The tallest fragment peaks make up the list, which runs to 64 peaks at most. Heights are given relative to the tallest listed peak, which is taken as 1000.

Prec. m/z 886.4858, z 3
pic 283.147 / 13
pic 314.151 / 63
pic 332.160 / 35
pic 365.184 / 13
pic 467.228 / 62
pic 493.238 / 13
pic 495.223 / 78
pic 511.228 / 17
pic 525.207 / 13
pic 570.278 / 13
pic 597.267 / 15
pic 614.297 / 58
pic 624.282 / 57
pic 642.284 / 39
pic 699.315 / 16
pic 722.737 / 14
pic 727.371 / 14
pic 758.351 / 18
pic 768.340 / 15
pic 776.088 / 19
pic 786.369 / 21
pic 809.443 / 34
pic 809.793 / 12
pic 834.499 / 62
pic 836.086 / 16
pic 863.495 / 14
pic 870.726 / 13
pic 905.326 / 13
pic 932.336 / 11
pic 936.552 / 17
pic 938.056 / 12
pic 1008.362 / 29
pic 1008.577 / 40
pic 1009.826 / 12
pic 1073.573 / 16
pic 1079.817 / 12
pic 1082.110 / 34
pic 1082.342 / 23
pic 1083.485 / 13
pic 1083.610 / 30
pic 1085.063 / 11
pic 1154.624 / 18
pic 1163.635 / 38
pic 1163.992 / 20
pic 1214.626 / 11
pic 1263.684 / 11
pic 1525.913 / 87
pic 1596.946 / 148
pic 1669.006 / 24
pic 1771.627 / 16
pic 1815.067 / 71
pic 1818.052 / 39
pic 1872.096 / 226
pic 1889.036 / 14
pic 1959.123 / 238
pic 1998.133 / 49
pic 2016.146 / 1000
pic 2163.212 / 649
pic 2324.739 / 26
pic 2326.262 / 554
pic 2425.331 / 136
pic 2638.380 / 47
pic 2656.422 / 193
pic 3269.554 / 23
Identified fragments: 1525.913 (y_12+); 1596.946 (y_13+ +A); 834.499 (y_14++ +A); 1815.067 (y_15+ +F); 1872.096 (y_16+ +G); 936.552 (y_16++); 1959.123 (y_17+ +S); 2016.146 (y_18+ +G); 1008.577 (y_18++); 2163.212 (y_19+ +F); 1082.110 (y_19++); 2326.262 (y_20+ +Y); 1163.635 (y_20++); 776.088 (y_20+++); 2425.331 (y_21+ +V); 1263.684 (y_22++ +T); 332.160 (b_3+ +MTV); 495.223 (b_4+ +Y); 642.284 (b_5+ +F); 699.315 (b_6+ +G); 1998.133 (y_18-H2O+); 1073.573 (y_19-NH3++); 1154.624 (y_20-H2O++); 314.151 (b_3-H2O+); 624.282 (b_5-H2O+); 768.340 (b_7-H2O+); 467.228 (a_4+); 614.297 (a_5+)
Candidates, best first:
- MTVYFGSGFAAPFFIVRHQLLKK (0.99)
Molecular formula: C129H193N31O28S | Precursor mass error: +0.1 ppm | Intensity explained: 82% | Organism: Mus musculus | Neutral mass: 2656.436 Da

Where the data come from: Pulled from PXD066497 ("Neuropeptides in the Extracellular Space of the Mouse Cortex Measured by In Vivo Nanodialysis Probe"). The specimen is from Mus musculus. Peptides analyzed as is, no protease digest. These spectra were measured on timsTOF Pro.